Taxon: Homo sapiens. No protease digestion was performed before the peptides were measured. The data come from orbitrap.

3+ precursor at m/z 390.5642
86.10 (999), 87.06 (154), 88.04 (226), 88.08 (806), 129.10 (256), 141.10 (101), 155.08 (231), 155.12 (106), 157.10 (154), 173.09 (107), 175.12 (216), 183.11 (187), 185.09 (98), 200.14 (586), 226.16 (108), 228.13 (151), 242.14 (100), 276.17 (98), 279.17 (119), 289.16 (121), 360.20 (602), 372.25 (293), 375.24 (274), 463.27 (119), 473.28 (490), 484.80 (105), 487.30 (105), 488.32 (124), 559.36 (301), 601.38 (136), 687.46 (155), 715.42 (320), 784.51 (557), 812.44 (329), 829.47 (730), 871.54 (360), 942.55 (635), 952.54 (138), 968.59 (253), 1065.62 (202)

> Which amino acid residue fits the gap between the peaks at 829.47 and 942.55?
Measured gap 113.08 versus residue mass 113.08: a match to leucine or isoleucine (L/I).

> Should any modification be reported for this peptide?
No.

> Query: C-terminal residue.
R, arginine.

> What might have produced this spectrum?
NLINNKIANR
Certainty: 99%

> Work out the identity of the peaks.
86.10 -> L/I immonium | 87.06 -> a1 | 175.12 -> y1 | 200.14 -> a2 | 228.13 -> b2 | 289.16 -> y2 | 360.20 -> y3 | 463.27 -> y8-NH3²⁺ | 473.28 -> y4 | 601.38 -> y5 | 715.42 -> y6 | 812.44 -> y7-NH3 | 829.47 -> y7 | 942.55 -> y8
Probable second peptide in the scan: EAPSPKAIVTR/3 at m/z 390.23, with 276.17 -> y2 | 375.24 -> y3 | 488.32 -> y4 | 559.36 -> y5 | 687.46 -> y6 | 784.51 -> y7 | 871.54 -> y8 | 968.59 -> y9